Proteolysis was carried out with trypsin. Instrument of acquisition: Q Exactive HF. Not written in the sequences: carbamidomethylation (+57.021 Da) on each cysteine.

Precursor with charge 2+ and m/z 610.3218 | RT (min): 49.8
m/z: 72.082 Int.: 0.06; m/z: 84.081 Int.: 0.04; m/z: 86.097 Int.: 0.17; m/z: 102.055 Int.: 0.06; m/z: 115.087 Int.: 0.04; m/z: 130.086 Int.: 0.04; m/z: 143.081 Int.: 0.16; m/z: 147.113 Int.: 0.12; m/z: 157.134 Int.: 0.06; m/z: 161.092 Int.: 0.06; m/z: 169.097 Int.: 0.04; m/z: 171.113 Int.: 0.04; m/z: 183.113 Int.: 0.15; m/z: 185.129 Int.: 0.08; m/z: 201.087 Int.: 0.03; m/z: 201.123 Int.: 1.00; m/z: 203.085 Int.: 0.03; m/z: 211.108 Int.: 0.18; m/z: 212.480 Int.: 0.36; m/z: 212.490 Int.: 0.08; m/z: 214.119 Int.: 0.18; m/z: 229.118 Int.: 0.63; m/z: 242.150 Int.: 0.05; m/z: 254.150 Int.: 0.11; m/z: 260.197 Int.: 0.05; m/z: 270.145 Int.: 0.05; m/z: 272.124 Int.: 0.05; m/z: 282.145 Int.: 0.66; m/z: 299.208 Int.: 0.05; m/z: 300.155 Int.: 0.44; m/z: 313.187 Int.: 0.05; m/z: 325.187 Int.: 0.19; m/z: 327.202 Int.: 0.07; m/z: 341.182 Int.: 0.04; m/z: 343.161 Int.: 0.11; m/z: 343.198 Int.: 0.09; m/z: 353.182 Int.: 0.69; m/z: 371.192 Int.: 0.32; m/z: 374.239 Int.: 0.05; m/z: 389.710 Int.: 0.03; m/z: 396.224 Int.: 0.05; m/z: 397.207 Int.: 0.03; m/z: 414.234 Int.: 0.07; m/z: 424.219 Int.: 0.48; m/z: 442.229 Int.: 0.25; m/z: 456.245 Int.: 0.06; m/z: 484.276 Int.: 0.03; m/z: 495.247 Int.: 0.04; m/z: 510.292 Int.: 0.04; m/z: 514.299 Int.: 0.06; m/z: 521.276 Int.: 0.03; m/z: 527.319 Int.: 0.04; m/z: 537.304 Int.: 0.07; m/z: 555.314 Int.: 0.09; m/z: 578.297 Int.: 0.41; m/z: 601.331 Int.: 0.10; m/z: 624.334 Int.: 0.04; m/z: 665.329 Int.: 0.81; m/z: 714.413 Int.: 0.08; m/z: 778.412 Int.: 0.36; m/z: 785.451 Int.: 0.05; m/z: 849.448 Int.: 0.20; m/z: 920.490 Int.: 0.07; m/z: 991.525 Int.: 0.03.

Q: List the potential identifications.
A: EVAAALSGM[Oxidation]NLK
Certainty: 0.99

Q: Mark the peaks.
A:
mz,ion
72.082,Imm-V
84.081,Imm-K-NH3
86.097,Imm-L/I
102.055,a1+
115.087,internal AA-CO
130.086,y1-NH3+
143.081,internal AA
147.113,y1+
157.134,internal AL-CO
171.113,internal VA
185.129,internal AL
201.123,a2+
211.108,b2-H2O+
214.119,internal AAA
229.118,b2+
242.150,internal VAA
260.197,y2+
282.145,b3-H2O+
300.155,b3+
313.187,internal VAAA
327.202,internal AAAL
343.198,a4+
353.182,b4-H2O+
371.192,b4+
374.239,y3+
389.710,y7++
414.234,a5+
424.219,b5-H2O+
442.229,b5+
514.299,y5-CH4SO+
521.276,y4+
527.319,a6+
537.304,b6-H2O+
555.314,b6+
578.297,y5+
601.331,y6-CH4SO+
624.334,b7-H2O+
665.329,y6+
714.413,y7-CH4SO+
778.412,y7+
785.451,y8-CH4SO+
849.448,y8+
920.490,y9+
991.525,y10+

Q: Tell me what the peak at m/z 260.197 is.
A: That peak, m/z 260.197, is y2+: the last 2 residues (LK), charge 1+.

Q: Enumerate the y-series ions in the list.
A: y1, y2, y3, y4, y5, y6, y7, y8, y9 and y10.

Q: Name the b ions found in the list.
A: b2, b3, b4, b5 and b6.

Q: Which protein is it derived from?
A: Large subunit ribosomal protein L22 (CNAG_06447, J9VZ02), residues 34 to 45.